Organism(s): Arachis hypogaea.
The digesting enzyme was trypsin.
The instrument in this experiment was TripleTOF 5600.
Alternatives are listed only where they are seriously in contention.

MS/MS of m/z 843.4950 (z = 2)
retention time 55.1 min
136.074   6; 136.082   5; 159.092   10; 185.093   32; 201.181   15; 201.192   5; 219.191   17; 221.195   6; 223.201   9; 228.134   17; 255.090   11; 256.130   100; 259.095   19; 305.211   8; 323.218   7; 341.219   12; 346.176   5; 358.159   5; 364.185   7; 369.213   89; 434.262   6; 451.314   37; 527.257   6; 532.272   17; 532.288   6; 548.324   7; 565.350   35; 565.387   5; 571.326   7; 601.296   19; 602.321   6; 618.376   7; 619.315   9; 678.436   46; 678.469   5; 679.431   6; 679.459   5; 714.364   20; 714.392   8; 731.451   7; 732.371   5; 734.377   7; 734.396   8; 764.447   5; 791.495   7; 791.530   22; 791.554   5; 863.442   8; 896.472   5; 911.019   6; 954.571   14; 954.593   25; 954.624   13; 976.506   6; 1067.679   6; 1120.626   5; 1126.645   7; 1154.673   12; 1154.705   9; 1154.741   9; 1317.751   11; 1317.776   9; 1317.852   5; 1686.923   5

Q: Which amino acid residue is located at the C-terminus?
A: Lysine, written K.

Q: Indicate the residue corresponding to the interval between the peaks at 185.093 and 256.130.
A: The gap is 71.037, which matches alanine (A), residue mass 71.037.

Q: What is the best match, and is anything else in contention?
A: [Acetyl]-AAAIYSLYIINK[iTRAQ8plex]
Confidence in the match: firm

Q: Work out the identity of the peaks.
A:
imm Y	136.074
b2+	185.093
a3+	228.134
b3+	256.130
tag ion	305.211
a4+	341.219
internal-IYS-H2O	346.176
internal-IYS	364.185
b4+	369.213
y1+	451.314
b5+	532.272
y2-NH3+	548.324
y2+	565.350
b6-H2O+	601.296
b6+	619.315
y3+	678.436
b7-H2O+	714.392
y4+	791.530
y5+	954.593
y6+	1067.679
y7+	1154.705
y8+	1317.776

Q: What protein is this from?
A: Trafficking protein particle complex subunit (Ahy_A01g004271, A0A445AMQ1), residues 2 to 13.